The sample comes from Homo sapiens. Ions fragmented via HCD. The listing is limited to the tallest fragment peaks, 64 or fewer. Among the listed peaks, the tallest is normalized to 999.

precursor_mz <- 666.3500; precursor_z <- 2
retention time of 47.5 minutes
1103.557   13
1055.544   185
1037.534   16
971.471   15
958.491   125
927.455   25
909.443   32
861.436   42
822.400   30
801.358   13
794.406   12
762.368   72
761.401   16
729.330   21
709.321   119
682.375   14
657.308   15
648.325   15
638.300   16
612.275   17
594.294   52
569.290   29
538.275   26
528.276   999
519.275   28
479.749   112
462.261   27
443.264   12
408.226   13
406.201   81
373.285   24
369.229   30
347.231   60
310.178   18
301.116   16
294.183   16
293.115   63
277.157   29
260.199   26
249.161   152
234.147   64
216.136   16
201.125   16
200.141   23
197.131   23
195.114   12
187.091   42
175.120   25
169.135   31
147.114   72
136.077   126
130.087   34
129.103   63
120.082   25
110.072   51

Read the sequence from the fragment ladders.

Precursor m/z = 666.3500, charge = 2+, neutral mass = 1330.685 Da.

With water plus a proton (19.018) as the starting point, the y ladder from the C-terminus reads:
y1 147.114: +128.096 = K
y2 234.147: +87.033 = S
y3 347.231: +113.084 = L/I
y4 462.261: +115.030 = D
y(n) 648.325: +186.064 = maybe W, or A + D, or E + G; order not shown
y(n) 762.368: +114.043 = N
y(n) 861.436: +99.068 = V
y(n) 958.491: +97.055 = P
y(n) 1055.544: +97.053 = P
Beyond the last y ion, up to the whole peptide (MH+): 276.15 = maybe L/I + Y; order not shown

What the steps support is [276.15]PPVN[186.064]DLSK; they leave the rest open. I and L are not distinguished.

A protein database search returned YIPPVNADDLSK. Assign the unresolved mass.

276.15: YI, 276.147 by calculation
186.064: AD, 186.064 by calculation
Total: 1330.677 Da calculated, 1330.685 Da from the precursor.

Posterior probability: 0.99
Fragment ions: 129.103 = y1-H2O, 130.087 = y1-NH3, 136.077 = immonium Y, 147.114 = y1, 169.135 = int. PV-CO, 195.114 = int. PP, 197.131 = int. PV, 201.125 = int. LS, 216.136 = y2-H2O, 234.147 = y2, 249.161 = a2, 277.157 = b2, 294.183 = int. PPV, 301.116 = int. NAD, 347.231 = y3, 408.226 = int. PPVN, 462.261 = y4, 479.749 = y9^2, 519.275 = y10-H2O^2, 528.276 = y10^2, 594.294 = int. PPVNAD, 648.325 = y6, 762.368 = y7, 861.436 = y8, 958.491 = y9, 1037.534 = y10-H2O, 1055.544 = y10